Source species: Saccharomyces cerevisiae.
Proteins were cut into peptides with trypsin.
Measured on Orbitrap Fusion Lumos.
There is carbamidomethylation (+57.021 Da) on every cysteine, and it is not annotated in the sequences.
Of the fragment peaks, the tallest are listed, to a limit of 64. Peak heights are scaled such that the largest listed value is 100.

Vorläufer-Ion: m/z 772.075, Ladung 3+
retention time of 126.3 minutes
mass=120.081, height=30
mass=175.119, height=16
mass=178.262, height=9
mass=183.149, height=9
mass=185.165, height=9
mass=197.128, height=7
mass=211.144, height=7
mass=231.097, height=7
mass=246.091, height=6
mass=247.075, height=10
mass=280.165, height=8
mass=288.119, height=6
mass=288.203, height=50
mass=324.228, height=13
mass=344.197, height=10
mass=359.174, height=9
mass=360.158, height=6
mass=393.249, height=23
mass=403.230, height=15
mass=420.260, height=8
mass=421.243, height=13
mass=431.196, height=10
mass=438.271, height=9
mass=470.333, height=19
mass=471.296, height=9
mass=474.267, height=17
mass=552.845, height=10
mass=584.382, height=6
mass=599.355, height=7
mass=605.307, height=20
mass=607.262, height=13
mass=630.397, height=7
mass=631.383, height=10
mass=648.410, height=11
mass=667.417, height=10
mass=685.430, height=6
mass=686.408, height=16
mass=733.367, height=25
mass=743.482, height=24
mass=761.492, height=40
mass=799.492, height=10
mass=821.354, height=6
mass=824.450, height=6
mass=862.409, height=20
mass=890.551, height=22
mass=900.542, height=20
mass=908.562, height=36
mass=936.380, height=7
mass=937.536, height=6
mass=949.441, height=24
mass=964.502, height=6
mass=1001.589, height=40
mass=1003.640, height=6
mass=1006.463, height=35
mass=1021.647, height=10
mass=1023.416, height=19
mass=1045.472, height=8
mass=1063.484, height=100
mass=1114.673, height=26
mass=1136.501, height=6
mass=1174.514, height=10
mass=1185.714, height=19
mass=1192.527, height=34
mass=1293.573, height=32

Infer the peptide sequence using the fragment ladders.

Precursor at m/z 772.075 and 3+, hence neutral mass 2313.203 Da.

y ions in order from the C-terminus, measured from water plus a proton (19.018):
y1 175.119: +156.101 = R
y2 288.203: +113.084 = L/I
y3 403.230: +115.027 = D
y4 474.267: +71.037 = A
y5 605.307: +131.040 = M
y6 733.367: +128.060 = Q
y7 862.409: +129.042 = E
y8 949.441: +87.032 = S
y9 1006.463: +57.022 = G
y10 1063.484: +57.021 = G
y11 1192.527: +129.043 = E
y12 1293.573: +101.046 = T
Gap between the last y ion and the whole peptide (MH+): 1020.64 = an unread stretch

Series: b; read from: N-terminus; start: a proton (1.007):
b? 438.271: +437.264 = an unread stretch
b? 648.410: +210.139 = perhaps L/I + P (order unknown)
b? 761.492: +113.082 = L/I
b? 908.562: +147.070 = F
b? 1021.647: +113.085 = L/I

That gives <437.264><210.139>LFLTEGGSEQMADLR; these steps do not settle the rest. Read L as L or I.

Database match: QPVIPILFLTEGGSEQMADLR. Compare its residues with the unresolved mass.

QPVI weighs 437.264, for the gap of 437.264.
PI weighs 210.137, for the gap of 210.139.
Whole peptide: calculated 2313.204 Da, measured 2313.203.

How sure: 0.99
Annotated peaks:
  175.12 y1
  288.20 y2
  403.23 y3
  474.27 y4
  605.31 y5
  733.37 y6
  862.41 y7
  949.44 y8
  1006.46 y9
  1063.48 y10
  1192.53 y11
  1293.57 y12
  438.27 b4
  648.41 b6
  761.49 b7
  908.56 b8
  1021.65 b9
  1045.47 y10-H2O
  1174.51 y11-H2O
  420.26 b4-H2O
  421.24 b4-NH3
  630.40 b6-H2O
  631.38 b6-NH3
  743.48 b7-H2O
  890.55 b8-H2O
  1003.64 b9-H2O
  183.15 int(IP-CO)
  197.13 int(PV)
  211.14 int(IP)
  231.10 int(TE)
  288.12 int(TEG)
  324.23 int(IPI)
  431.20 int(MADL)
  471.30 int(PILF)
  584.38 int(PILFL)
  685.43 int(PILFLT)
  120.08 imm(F)